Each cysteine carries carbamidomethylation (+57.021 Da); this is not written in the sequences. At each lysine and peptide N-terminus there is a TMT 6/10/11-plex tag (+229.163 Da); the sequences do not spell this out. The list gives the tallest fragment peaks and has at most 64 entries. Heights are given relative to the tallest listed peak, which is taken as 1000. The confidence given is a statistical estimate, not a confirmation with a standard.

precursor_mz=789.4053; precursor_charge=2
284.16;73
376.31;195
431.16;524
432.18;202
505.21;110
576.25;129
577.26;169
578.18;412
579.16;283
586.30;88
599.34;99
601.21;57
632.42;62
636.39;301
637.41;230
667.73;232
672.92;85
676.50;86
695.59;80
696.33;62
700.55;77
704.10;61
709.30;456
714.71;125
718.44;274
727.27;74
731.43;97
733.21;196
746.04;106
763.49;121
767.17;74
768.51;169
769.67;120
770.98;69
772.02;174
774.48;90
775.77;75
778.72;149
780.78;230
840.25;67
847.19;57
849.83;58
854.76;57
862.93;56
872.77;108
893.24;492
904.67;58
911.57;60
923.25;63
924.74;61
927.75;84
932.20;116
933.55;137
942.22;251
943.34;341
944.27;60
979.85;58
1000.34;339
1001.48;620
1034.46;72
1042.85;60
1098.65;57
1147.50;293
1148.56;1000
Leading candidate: MAGFPPGIFPWE, probability 0.90
Molecular formula: C75[13C]4H109N14[15N]O17S | Calculated mass: 1576.7951 Da | Protein: Sulfotransferase 2A1 (Sult2a1, P52843) | Protein's organism: Mus musculus | Order taken from the database: M1-F4, P6-I8, P10-E12
Marked peaks: y3 (431.16), y4 (578.18), y8 (942.22), b4 (636.39), b5 (733.21), b8 (1000.34), b9 (1147.50)

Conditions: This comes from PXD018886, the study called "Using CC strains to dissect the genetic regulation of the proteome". The sample under study is from Mus musculus. Experimental condition: material: liver; strain: Collaborative Cross inbred strains (mixed); mixed: 10 Collaborative Cross mice of both sexes plus pooled reference channel. Enzyme used for proteolysis: trypsin. Instrument: Orbitrap Fusion Lumos (fragmentation by CID). The fragment scans are low resolution (about ±0.5 m/z).